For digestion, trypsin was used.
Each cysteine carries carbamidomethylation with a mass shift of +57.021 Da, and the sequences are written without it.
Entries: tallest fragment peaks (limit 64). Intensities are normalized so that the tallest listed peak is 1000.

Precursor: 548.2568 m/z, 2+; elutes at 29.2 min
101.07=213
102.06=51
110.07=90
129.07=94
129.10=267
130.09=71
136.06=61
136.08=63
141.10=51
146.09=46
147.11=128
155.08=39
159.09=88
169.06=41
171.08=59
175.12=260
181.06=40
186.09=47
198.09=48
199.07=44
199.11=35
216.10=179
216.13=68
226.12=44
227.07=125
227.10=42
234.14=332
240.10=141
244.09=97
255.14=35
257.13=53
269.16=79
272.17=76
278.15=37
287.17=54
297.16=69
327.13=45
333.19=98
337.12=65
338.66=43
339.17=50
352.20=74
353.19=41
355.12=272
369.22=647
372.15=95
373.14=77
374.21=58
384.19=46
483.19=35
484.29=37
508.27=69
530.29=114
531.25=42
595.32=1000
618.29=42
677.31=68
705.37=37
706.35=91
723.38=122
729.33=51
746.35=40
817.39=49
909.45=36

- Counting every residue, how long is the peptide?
  9 residues in total.

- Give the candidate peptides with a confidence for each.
  EDQQPEPPR (confident, 99%)

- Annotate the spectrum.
  * 175.12 = y1 +R
* 272.17 = y2 +P
* 369.22 = y3 +P
* 595.32 = y5 +PE
* 723.38 = y6 +Q
* 373.14 = b3 +EDQ
* 255.14 = y2-NH3
* 352.20 = y3-NH3
* 705.37 = y6-H2O
* 706.35 = y6-NH3
* 353.19 = y6-H2O^2
* 227.07 = b2-H2O
* 355.12 = b3-H2O
* 483.19 = b4-H2O
* 102.06 = a1
* 199.11 = int. PE-CO
* 216.10 = int. DQ-CO
* 226.12 = int. QP
* 227.10 = int. PE
* 244.09 = int. DQ
* 257.13 = int. QQ
* 372.15 = int. DQQ
* 101.07 = Q immonium

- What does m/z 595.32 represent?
  m/z 595.32 is assigned as y5, that is, the last 5 residues (PEPPR), charge 1+.